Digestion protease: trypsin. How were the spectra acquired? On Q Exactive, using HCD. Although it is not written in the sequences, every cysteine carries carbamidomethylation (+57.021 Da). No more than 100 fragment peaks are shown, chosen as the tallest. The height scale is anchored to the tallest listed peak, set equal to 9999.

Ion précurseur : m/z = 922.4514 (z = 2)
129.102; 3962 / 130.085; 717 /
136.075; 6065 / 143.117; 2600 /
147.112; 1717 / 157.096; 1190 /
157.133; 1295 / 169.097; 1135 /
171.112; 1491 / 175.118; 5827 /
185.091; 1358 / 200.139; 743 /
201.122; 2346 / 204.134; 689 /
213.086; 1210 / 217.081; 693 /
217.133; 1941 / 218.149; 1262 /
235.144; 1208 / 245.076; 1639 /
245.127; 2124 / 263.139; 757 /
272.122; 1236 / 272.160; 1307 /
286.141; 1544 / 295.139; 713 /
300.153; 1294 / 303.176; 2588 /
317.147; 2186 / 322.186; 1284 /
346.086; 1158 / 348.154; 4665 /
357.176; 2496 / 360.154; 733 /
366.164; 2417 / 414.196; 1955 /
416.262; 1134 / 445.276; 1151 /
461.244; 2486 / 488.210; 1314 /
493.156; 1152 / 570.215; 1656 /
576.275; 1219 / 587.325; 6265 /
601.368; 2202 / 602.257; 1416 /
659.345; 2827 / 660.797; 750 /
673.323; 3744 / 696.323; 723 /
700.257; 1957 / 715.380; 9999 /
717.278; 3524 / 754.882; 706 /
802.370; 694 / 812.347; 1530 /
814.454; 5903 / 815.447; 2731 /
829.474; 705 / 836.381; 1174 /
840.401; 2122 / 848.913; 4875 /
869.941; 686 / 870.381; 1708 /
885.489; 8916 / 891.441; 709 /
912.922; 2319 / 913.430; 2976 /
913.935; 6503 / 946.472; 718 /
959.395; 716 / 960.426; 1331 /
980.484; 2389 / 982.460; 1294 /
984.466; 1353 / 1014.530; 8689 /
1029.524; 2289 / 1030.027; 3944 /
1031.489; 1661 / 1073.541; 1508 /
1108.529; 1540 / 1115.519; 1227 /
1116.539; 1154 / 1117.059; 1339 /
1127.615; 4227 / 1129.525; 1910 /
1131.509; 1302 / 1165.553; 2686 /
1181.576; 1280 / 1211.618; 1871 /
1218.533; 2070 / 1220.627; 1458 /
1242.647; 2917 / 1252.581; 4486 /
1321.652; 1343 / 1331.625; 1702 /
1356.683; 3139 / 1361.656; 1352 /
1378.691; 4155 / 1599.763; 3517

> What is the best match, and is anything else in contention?
FPS[Formyl]QNDLEAVQGNIQR
Posterior probability: 90%

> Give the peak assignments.
143.117 (int. AV-CO), 171.112 (int. AV), 175.118 (y1), 185.091 (int. PS[Formyl]-CO), 213.086 (int. PS[Formyl]), 217.133 (a2), 245.127 (b2), 300.153 (int. EAV), 303.176 (y2), 360.154 (b3), 416.262 (y3), 488.210 (b4), 570.215 (int. PS[Formyl]QND), 587.325 (y5), 602.257 (b5), 700.257 (b6-NH3), 715.380 (y6), 717.278 (b6), 812.347 (b7-H2O), 814.454 (y7), 840.401 (y15-NH3²⁺), 848.913 (y15²⁺), 885.489 (y8), 913.430 (precursor-H2O²⁺), 913.935 (precursor-NH3²⁺), 959.395 (b8), 1014.530 (y9), 1127.615 (y10), 1129.525 (b10), 1242.647 (y11), 1356.683 (y12), 1599.763 (y14)

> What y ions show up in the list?
y1, y2, y3, y5, y6, y7, y8, y9, y10, y11, y12, y14 and y15.

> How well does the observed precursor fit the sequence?
Using the theoretical m/z of 922.4503, one obtains an error of +1.2 ppm.

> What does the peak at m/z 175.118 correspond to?
m/z 175.118 is assigned as y1, that is, the last residue (R), charge 1+.